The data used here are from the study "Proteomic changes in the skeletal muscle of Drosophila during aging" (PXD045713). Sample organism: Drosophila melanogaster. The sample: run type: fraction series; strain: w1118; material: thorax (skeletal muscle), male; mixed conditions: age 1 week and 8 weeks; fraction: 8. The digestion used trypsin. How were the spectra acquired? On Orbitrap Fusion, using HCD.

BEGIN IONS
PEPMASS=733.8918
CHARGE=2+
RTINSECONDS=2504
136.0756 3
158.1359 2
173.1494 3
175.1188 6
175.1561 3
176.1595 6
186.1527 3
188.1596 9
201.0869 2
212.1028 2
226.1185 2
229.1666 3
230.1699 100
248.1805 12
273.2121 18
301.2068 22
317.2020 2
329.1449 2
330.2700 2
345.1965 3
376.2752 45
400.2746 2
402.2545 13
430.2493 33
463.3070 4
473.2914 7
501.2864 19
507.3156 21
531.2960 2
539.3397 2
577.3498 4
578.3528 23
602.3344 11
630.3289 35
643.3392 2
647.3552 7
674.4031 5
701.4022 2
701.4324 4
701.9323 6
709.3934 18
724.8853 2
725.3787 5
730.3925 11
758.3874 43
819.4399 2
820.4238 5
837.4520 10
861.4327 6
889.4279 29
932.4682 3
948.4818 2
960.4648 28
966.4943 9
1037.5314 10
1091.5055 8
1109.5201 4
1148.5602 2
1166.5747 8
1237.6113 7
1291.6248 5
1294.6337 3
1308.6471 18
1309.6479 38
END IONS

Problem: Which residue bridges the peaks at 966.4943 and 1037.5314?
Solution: For a gap of 71.0371, the match is alanine (A), with residue mass 71.0371.

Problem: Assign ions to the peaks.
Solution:
tag ion: 230.1699
y1: 376.2752
b5: 758.3874
b4: 630.3289
b2: 430.2493
b6: 889.4279
b7: 960.4648
y3: 578.3528
b1: 301.2068
y2: 507.3156
b3: 501.2864
a1: 273.2121
y4: 709.3934
a2: 402.2545
a5: 730.3925
a4: 602.3344
y7: 1037.5314
y5: 837.4520
y6: 966.4943
y8: 1166.5747
b8: 1091.5055
a3: 473.2914
a6: 861.4327
precursor-NH3^2+: 725.3787
y5-NH3: 820.4238
a7: 932.4682
y8-H2O: 1148.5602
y6-H2O: 948.4818
internal-AEQ: 329.1449
precursor-H2O^2+: 724.8853
internal-EA: 201.0869

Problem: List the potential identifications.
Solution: (tmt)-AEAEQMAMK(tmt), confident, 99%

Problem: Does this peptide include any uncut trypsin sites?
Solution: There are none.

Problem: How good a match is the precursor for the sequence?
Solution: The mass error is +1.1 ppm, as the calculated m/z is 733.8910.

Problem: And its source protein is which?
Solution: Flotillin-1 (Flo1, O61491), residues 336 to 344.